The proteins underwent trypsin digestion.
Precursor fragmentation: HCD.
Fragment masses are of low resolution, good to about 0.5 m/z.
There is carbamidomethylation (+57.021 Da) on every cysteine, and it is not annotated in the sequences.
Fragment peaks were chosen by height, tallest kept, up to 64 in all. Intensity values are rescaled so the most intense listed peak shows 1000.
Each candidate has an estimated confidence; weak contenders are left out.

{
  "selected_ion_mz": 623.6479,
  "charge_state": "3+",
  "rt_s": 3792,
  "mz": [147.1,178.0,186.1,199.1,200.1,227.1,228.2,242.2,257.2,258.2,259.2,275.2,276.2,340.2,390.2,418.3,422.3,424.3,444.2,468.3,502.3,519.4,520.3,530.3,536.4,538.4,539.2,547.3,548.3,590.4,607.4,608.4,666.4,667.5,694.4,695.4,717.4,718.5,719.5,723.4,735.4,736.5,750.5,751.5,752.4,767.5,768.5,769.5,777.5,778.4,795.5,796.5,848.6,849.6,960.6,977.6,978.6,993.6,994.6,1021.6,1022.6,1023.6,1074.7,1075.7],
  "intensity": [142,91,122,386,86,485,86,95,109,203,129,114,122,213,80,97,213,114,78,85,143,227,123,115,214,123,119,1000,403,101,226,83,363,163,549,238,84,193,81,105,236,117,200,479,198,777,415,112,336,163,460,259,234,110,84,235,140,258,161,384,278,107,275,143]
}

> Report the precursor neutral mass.
Mass (neutral) 1867.922 Da, computed as (m/z − 1.00728) × 3.

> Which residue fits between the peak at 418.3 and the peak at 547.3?
That is a gap of 129.0, so it matches glutamate (E) (residue mass 129.0).

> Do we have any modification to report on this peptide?
The answer is no.

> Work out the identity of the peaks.
147.1 y(1) +K | 275.2 y(2) +Q | 422.3 y(3) +F | 536.4 y(4) +N | 607.4 y(5) +A | 735.4 y(6) +Q | 848.6 y(7) +L | 977.6 y(8) +E | 1074.7 y(9) +P | 418.3 b(4) | 547.3 b(5) +E | 694.4 b(6) +F | 795.5 b(7) +T | 1021.6 b(9) +PE | 590.4 y(5)-NH3 | 718.5 y(6)-NH3 | 960.6 y(8)-NH3 | 530.3 b(5)-NH3 | 777.5 b(7)-H2O | 502.3 b(9)-H2O(2+) | 276.2 a(2) | 666.4 a(6) | 519.4 y(4)-NH3 or a(5) | 717.4 y(6)-H2O or y(12)-H2O(2+) | 548.3 b(5) iso1 | 608.4 y(5) iso1 | 695.4 b(6) iso1 | 719.5 y(6)-NH3 iso1 | 736.5 y(6) iso1 | 796.5 b(7) iso1 | 849.6 y(7) iso1 | 978.6 y(8) iso1 | 1022.6 b(9) iso1 | 1075.7 y(9) iso1

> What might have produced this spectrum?
RFGGEFTPELQANFQK [99%]

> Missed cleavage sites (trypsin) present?
Yes, 1; the enzyme did not cut after R1.